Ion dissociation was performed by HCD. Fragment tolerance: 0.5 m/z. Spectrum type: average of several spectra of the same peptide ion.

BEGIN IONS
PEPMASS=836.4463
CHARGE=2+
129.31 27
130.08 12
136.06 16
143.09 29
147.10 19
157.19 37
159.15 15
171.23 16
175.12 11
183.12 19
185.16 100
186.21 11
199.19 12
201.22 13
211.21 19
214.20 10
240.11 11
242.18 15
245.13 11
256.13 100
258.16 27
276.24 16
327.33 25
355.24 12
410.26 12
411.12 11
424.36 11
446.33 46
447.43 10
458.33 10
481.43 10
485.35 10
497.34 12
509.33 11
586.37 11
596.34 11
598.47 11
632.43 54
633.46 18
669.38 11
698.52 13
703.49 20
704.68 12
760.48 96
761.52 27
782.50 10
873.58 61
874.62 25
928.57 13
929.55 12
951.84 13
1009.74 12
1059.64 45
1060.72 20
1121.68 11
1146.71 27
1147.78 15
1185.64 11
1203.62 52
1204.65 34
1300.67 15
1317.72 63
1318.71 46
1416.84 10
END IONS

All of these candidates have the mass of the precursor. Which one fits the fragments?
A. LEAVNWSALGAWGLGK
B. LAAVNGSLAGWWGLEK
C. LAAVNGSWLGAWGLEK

C, that is, LAAVNGSWLGAWGLEK. How many b and y ions does each candidate match? 1 for A, 12 for B and 15 for C.

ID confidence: 0.99
Marked peaks: 147.10 -> y1; 157.19 -> a2; 159.15 -> immonium W; 185.16 -> b2; 256.13 -> b3; 276.24 -> y2; 327.33 -> a4; 355.24 -> b4; 446.33 -> y4; 447.43 -> y4 13C; 509.33 -> b6-NH3; 596.34 -> b7-NH3; 632.43 -> y5; 633.46 -> y5 13C; 703.49 -> y6; 704.68 -> y6 13C; 760.48 -> y7; 761.52 -> y7 13C; 782.50 -> b8-NH3; 873.58 -> y8; 874.62 -> y8 13C; 1059.64 -> y9; 1060.72 -> y9 13C; 1146.71 -> y10; 1147.78 -> y10 13C; 1185.64 -> y11-H2O; 1203.62 -> y11; 1204.65 -> y11 13C; 1300.67 -> y12-NH3; 1317.72 -> y12; 1318.71 -> y12 13C; 1416.84 -> y13